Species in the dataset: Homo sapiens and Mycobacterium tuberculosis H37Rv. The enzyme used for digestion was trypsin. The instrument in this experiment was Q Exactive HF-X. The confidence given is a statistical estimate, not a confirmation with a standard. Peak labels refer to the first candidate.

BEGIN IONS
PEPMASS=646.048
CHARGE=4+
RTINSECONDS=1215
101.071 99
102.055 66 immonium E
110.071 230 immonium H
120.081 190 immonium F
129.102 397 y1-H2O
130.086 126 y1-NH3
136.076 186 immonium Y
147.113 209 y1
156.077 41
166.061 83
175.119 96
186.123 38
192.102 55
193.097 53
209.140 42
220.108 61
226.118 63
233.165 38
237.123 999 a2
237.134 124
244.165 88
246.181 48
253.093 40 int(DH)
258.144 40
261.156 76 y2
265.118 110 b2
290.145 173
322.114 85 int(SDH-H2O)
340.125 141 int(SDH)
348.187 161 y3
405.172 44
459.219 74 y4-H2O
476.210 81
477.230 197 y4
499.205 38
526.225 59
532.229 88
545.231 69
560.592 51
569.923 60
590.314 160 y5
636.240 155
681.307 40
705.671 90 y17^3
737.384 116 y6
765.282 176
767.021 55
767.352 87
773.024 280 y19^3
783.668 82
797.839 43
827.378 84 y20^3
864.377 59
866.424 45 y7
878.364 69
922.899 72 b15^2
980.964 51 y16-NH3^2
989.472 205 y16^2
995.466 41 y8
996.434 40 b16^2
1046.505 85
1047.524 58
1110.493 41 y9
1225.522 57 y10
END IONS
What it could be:
1) TYSDHPEK[Carbamidomethyl]VNKDDEEFIESNK (confidence 35%)
2) TYSDHPEKVNK[Carbamidomethyl]DDEEFIESNK (confidence 35%)
Neutral mass: 2580.163 Da